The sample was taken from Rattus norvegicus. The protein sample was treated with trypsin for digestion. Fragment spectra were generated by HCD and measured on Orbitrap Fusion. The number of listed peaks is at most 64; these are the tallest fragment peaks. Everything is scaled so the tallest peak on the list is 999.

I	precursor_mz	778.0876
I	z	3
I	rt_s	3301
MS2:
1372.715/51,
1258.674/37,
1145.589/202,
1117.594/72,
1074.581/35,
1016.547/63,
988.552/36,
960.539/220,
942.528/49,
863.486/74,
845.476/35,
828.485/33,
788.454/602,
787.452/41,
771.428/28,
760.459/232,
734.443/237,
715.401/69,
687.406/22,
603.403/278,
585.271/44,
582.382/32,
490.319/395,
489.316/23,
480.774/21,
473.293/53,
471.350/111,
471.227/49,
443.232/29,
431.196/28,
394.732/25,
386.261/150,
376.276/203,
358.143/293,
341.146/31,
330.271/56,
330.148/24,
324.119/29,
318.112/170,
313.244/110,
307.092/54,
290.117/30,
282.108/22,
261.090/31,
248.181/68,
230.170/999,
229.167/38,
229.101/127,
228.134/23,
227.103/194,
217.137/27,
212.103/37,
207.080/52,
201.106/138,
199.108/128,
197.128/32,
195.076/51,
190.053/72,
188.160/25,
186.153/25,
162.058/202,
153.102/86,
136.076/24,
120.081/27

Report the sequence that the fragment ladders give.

Converting the precursor at m/z 778.0876 (3+) to neutral mass gives 2331.241 Da.

Start at 19.018 (water plus a proton) and follow the y series from the C-terminus:
y1 376.276: +357.258 = K(+229.16)
y2 490.319: +114.043 = N
y3 603.403: +113.084 = L/I
y4 734.443: +131.040 = M
y5 863.486: +129.043 = E
y6 960.539: +97.053 = P
y7 1074.581: +114.042 = N
End of the y ladder to MH+: 1257.67 = an unread stretch

b-ion series, N-terminus onward, starting at 1.007 (a proton):
b1 190.053: +189.046 = M(+15.99) with the terminal +42.01
b2 318.112: +128.059 = Q
b3 431.196: +113.084 = L/I
b4 788.454: +357.258 = K(+229.16)
b6 1016.547: +228.093 = possibly D + L/I, or E + V, or M + P, or N + N (order not shown)
b7 1145.589: +129.042 = E
b8 1258.674: +113.085 = L/I
b9 1372.715: +114.041 = N

So far the sequence reads [+42.0106]-M[+15.9949]QLK[+229.1629][228.093]ELNPEMLNK[+229.1629], with masses in place of the unread parts. L stands for leucine or isoleucine, which have the same mass.

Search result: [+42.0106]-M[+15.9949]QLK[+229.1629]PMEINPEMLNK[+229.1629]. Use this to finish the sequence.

PM accounts for the 228.093 gap (calc. 228.093).
Whole peptide: calculated 2331.241 Da, measured 2331.241.

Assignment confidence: very high, 99%
Fragment assignments:
| m/z | ion |
|---|---|
| 162.058 | a1 |
| 190.053 | b1 |
| 199.108 | internal PE-CO |
| 201.106 | internal PM-CO |
| 212.103 | internal NP |
| 227.103 | internal PE |
| 228.134 | internal IN |
| 229.101 | internal PM |
| 230.170 | intact tag |
| 261.090 | internal ME |
| 290.117 | a2 |
| 318.112 | b2 |
| 341.146 | internal NPE |
| 358.143 | internal PME |
| 376.276 | y1 |
| 394.732 | b4²⁺ |
| 431.196 | b3 |
| 471.227 | internal PMEI |
| 471.350 | internal LK[+229.1629] |
| 473.293 | y2-NH3 |
| 480.774 | y6²⁺ |
| 490.319 | y2 |
| 585.271 | internal PMEIN |
| 603.403 | y3 |
| 715.401 | internal K[+229.1629]PME |
| 734.443 | y4 |
| 760.459 | a4 |
| 771.428 | b4-NH3 |
| 788.454 | b4 |
| 845.476 | y5-H2O |
| 863.486 | y5 |
| 942.528 | y6-H2O |
| 960.539 | y6 |
| 988.552 | a6 |
| 1016.547 | b6 |
| 1074.581 | y7 |
| 1117.594 | a7 |
| 1145.589 | b7 |
| 1258.674 | b8 |
| 1372.715 | b9 |